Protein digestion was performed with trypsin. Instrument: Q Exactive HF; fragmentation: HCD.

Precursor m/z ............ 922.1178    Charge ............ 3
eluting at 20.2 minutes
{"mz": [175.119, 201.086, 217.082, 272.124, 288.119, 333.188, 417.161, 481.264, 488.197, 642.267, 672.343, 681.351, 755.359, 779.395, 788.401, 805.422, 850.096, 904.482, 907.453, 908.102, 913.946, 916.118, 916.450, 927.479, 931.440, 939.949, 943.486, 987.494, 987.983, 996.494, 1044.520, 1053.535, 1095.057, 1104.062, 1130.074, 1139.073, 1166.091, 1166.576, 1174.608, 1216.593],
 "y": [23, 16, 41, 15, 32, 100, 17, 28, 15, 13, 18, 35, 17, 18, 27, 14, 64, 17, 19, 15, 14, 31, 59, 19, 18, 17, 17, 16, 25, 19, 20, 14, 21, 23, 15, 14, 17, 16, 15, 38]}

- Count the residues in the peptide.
  The peptide has 25 residues.

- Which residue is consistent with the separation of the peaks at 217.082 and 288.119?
  The interval measures 71.037 and matches alanine (A), residue mass 71.037.

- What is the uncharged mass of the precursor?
  2763.332 Da; that is (m/z − 1.00728) times 3.

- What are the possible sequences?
  TDAEAATLITSDVDERDRPFLDGTR 0.99

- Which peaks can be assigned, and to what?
    175.119 y1
  201.086 AE internal
  217.082 b2
  272.124 AEA internal
  288.119 b3
  333.188 y3
  417.161 b4
  481.264 y8 2+
  488.197 b5
  642.267 b7-H2O
  672.343 y11-H2O 2+
  681.351 y11 2+
  755.359 b8-H2O
  779.395 y13-H2O 2+
  788.401 y13 2+
  805.422 y7
  850.096 y23 3+
  916.118 precursor-H2O 3+
  916.450 precursor-NH3 3+
  931.440 y16-NH3 2+
  939.949 y16 2+
  987.494 b10
  987.983 y17-NH3 2+
  996.494 y17 2+
  1044.520 y18-NH3 2+
  1095.057 y19-NH3 2+
  1130.074 y20-H2O 2+
  1139.073 y20 2+
  1166.091 y21-NH3 2+
  1174.608 y21 2+
  1216.593 b22 2+